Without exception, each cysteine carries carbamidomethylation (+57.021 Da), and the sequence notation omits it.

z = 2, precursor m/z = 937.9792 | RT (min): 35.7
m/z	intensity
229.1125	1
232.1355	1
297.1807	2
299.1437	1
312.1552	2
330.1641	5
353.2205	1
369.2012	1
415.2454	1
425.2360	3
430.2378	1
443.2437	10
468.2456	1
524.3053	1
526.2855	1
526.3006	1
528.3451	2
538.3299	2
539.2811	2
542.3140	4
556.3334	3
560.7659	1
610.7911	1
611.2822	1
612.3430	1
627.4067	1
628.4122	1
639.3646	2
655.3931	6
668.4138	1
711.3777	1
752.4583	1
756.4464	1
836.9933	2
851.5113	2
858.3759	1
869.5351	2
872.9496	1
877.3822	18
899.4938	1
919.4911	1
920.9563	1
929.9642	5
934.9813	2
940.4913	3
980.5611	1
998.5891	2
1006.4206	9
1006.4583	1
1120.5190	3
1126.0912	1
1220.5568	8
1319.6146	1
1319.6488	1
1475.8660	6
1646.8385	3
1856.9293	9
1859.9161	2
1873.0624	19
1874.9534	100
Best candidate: IDTLLVTLEPCNHHGR [99%]
Modified residues: only the fixed ones
Molecular formula: C80H131N25O25S
Calculated mass: 1873.9469 Da
Bonds covered: 9 of 15
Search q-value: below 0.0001
Organism: Caulobacter vibrioides
Neutral mass: 1873.944 Da
Residues the ladder does not order: I1-D2, P10-H13, H14-R16
Identified fragments:
369.2012 y_3
877.3822 y_7
1006.4206 y_8
1220.5568 y_10
610.7911 y_10 2+
1319.6146 y_11
1646.8385 y_14
330.1641 b_3
443.2437 b_4
556.3334 b_5
655.3931 b_6
756.4464 b_7
869.5351 b_8
998.5891 b_9
312.1552 b_3-H2O
425.2360 b_4-H2O
538.3299 b_5-H2O
851.5113 b_8-H2O
980.5611 b_9-H2O
627.4067 a_6
1874.9534 precursor

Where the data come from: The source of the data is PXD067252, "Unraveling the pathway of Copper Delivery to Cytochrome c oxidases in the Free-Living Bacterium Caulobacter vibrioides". Biological source: Caulobacter vibrioides NA1000. Recorded for this sample: strain: NA1000; material: whole cells. Cleavage enzyme: trypsin. Analysis was carried out on timsTOF Pro.